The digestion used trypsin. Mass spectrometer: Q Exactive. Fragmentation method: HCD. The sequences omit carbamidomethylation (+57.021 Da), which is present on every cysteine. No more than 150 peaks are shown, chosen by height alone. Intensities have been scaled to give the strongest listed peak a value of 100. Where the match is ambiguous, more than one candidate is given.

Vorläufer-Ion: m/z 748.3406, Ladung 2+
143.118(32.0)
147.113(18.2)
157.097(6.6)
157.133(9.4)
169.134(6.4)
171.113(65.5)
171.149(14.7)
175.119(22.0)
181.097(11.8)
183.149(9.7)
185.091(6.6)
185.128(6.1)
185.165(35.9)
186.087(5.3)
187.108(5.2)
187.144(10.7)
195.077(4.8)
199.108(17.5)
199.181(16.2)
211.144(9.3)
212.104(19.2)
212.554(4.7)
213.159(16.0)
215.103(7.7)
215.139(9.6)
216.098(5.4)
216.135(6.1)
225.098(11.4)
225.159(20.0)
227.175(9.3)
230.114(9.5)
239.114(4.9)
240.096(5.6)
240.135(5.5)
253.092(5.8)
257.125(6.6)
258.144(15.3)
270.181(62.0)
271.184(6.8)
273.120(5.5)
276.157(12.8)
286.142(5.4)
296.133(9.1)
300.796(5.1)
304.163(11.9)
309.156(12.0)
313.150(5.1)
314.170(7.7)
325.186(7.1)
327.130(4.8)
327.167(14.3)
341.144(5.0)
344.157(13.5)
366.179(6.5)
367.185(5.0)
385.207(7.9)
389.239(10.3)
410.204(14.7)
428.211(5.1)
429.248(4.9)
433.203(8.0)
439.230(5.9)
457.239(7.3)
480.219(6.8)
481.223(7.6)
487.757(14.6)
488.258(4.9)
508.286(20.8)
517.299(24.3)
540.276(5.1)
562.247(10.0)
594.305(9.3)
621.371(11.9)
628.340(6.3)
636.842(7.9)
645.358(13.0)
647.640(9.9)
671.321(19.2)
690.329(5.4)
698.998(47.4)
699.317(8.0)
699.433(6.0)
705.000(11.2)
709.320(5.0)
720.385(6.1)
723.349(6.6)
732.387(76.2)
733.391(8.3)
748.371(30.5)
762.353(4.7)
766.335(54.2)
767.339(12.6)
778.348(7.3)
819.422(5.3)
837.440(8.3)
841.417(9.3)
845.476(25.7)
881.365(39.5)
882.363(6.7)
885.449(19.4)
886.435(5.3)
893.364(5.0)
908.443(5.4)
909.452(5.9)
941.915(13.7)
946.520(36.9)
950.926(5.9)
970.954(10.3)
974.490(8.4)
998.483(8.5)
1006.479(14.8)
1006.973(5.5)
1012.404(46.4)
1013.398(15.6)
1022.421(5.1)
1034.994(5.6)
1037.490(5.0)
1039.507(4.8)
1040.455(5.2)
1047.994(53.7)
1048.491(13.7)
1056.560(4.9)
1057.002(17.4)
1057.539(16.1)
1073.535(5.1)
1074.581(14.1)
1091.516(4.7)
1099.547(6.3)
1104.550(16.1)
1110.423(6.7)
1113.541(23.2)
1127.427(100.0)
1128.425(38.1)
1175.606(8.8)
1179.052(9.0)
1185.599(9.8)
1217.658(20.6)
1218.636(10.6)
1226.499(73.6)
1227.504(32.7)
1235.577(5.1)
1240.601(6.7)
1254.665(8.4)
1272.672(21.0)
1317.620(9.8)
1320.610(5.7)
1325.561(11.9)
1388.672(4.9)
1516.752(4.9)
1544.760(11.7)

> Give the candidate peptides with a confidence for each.
#1 GLVVDMDGFEEER [secure]

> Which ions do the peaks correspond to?
1127.427 [y9]; 1226.499 [y10]; 171.113 [b2]; 270.181 [b3]; 766.335 [y6]; 1012.404 [y8]; 881.365 [y7]; 1128.425 [y9 iso1]; 1227.504 [y10 iso1]; 143.118 [a2]; 175.119 [y1]; 767.339 [y6 iso1]; 304.163 [y2]; 1325.561 [y11]; 562.247 [y4]; 433.203 [y3]; 314.170 [int. VVD]; 271.184 [b3 iso1]; 882.363 [y7 iso1]; 709.320 [y5]